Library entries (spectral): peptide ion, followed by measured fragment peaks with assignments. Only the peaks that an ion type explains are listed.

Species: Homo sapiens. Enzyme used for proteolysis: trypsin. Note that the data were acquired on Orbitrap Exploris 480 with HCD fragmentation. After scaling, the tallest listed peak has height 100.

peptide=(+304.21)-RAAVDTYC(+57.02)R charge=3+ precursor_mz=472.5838
112.087 26 imm. R-NH3
136.075 77 imm. Y
158.092 32 y1-NH3
175.119 100 y1
231.161 15 b1^2
305.214 45 whole tag
318.123 36 y2-NH3
335.149 11 y2
409.246 50 b5^2
459.770 21 b6^2
498.214 13 y3
515.326 32 b2-NH3
541.301 11 b7^2
586.364 29 b3-NH3
599.259 98 y4
714.287 60 y5
813.354 27 y6
884.393 21 y7
955.427 47 y8
Probability correct: 99%